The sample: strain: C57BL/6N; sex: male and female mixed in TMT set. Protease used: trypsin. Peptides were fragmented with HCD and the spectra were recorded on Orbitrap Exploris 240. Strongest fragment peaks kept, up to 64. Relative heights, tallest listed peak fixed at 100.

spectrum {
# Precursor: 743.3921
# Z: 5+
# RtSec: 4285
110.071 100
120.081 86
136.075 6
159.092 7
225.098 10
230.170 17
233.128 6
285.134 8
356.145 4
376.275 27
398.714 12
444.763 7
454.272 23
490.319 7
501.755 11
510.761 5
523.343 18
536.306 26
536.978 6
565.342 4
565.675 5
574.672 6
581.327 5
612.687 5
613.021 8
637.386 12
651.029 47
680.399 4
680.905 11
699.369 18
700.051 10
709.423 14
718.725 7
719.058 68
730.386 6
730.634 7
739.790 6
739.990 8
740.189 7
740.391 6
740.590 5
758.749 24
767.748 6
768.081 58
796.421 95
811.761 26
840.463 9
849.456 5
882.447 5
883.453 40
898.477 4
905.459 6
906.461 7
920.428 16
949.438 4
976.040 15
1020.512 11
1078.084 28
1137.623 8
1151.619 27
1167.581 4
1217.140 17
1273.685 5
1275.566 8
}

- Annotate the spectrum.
  376.275	y(1)
536.306	y(2)
699.369	y(3)
796.421	y(4)
398.714	y(4)²⁺
883.453	y(5)
1020.512	y(6)
510.761	y(6)²⁺
1167.581	y(7)
444.763	b(4)²⁺
680.905	b(6)²⁺
454.272	b(6)³⁺
536.978	b(8)³⁺
574.672	b(9)³⁺
612.687	b(10)³⁺
976.040	b(11)²⁺
651.029	b(11)³⁺
700.051	b(12)³⁺
1078.084	b(13)²⁺
719.058	b(13)³⁺
1151.619	b(14)²⁺
768.081	b(14)³⁺
1217.140	b(15)²⁺
811.761	b(15)³⁺
1273.685	b(16)²⁺
849.456	b(16)³⁺
898.477	b(17)³⁺
501.755	y(6)-H2O²⁺
739.790	precursor-H2O⁵⁺
739.990	precursor-NH3⁵⁺
225.098	internal HS
285.134	internal FH
110.071	imm H
120.081	imm F
136.075	imm Y
230.170	whole tag
613.021	b(10)³⁺ 13C
740.189	precursor-NH3⁵⁺ 13C
740.391	precursor-NH3⁵⁺ 13C2
740.590	precursor-NH3⁵⁺ 13C3

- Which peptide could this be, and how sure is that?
  * [TMT6plex]-EGK[TMT6plex]DK[TMT6plex]DFTLNDFGFMIFHSPYC[Carbamidomethyl]K[TMT6plex]: 99%

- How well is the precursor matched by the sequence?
  By calculation the m/z is 743.3921, which means an error of 0.0 ppm.